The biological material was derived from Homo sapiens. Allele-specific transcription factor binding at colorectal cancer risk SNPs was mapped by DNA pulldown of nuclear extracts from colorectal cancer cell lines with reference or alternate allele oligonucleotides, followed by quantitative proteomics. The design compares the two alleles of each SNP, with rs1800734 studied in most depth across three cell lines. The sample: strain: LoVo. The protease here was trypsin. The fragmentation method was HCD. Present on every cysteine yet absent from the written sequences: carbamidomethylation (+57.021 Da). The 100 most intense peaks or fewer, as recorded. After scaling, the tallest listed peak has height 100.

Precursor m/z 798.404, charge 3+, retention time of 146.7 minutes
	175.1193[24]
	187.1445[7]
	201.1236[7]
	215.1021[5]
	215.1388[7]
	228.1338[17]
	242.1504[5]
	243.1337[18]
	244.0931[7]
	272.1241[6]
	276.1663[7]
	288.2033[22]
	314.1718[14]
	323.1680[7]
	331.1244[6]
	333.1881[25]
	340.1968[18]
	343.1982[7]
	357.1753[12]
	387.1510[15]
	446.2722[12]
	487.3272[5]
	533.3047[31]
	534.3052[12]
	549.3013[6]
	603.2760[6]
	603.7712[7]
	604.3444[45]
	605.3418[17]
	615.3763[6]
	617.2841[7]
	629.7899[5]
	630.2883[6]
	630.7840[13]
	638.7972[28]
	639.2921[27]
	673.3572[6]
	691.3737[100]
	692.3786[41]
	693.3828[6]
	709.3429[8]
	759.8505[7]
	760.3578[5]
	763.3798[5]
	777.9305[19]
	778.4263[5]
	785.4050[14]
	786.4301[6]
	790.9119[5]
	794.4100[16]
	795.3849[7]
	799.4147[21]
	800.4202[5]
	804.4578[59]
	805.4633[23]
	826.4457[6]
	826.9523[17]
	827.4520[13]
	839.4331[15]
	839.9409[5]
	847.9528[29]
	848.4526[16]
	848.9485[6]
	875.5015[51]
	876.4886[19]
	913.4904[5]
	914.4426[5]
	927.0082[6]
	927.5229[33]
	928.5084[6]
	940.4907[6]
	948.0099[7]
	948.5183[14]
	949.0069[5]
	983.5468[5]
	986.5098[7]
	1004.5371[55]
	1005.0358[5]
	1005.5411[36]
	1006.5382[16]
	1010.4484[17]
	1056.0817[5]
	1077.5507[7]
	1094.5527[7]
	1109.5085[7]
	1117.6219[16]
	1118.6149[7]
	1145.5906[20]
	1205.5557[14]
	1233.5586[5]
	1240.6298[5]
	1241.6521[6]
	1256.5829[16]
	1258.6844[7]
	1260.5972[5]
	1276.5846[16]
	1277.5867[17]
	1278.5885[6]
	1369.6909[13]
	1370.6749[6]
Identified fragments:
175.1193 → y1 +R
276.1663 → y2 +T
333.1881 → y3 +G
446.2722 → y4 +L
533.3047 → y5 +S
604.3444 → y6 +A
691.3737 → y7 +S
804.4578 → y8 +L
875.5015 → y9 +A
1004.5371 → y10 +E
1117.6219 → y11 +L
1205.5557 → b10
603.2760 → b10^2+
1276.5846 → b11 +A
638.7972 → b11^2+
759.8505 → b13^2+ +LE
795.3849 → b14^2+ +A
673.3572 → y7-H2O
629.7899 → b11-H2O^2+
630.2883 → b11-NH3^2+
201.1236 → int(LS)
215.1388 → int(LE-CO)
243.1337 → int(LE)
244.0931 → int(DQ)
314.1718 → int(ALE)
331.1244 → int(SDQ)
343.1982 → int(ALSA)
534.3052 → y5 isotope
692.3786 → y7 isotope
693.3828 → y7 2nd isotope
760.3578 → b13^2+ isotope
805.4633 → y8 isotope
1005.5411 → y10 isotope
1006.5382 → y10 2nd isotope
1277.5867 → b11 isotope
1278.5885 → b11 2nd isotope
Proposed sequence: (+43.01)-KVEKDTMSDQALEALSASLGTR
Conf.: 0.98
Mods: carbamylation on the N-terminus | Chemical formula: C98H169N29O38S | Protein: Calpastatin (CAST, P20810) | Organism: Homo sapiens | Observed mass: 2392.190 Da